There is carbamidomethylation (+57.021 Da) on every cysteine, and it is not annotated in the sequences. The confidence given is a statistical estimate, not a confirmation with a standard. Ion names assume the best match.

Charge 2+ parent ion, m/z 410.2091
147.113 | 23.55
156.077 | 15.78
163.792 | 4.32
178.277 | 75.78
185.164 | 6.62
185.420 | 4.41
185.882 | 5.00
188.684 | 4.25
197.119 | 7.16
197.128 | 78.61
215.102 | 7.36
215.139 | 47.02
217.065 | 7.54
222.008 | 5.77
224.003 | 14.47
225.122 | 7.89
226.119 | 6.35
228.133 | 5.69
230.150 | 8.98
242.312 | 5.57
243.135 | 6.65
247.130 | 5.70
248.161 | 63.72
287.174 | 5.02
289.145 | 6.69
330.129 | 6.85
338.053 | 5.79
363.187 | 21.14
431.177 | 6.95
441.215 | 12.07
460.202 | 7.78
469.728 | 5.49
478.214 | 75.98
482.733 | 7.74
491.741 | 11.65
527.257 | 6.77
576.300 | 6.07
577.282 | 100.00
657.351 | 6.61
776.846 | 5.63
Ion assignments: {"y1": 147.113, "internal VD": 215.102, "a2": 215.139, "b2-H2O": 225.122, "y2-H2O": 230.150, "b2": 243.135, "y2": 248.161, "y5 2+": 289.145, "internal VDD": 330.129, "y3": 363.187, "internal VDDT": 431.177, "y4-H2O": 460.202, "y4": 478.214, "y5": 577.282}
Peptide: EIVDDTK (prob. 0.98)
Elemental formula: C34H58N8O15
Error: +1.8 ppm
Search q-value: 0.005
Protein match: Box C/D snoRNA protein 1 (ZNHIT6, Q9NWK9)
Residues: 192-198
Precursor neutral mass: 818.404 Da
Order taken from the database: E1-I2

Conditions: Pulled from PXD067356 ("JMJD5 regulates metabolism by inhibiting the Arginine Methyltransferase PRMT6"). Species listed for the study: Homo sapiens and Mus musculus. Conditions of this sample: genotype: JMJD5 catalytically dead mutant. The digestion used trypsin. The spectra come from Orbitrap Fusion Lumos, and fragmentation was by HCD.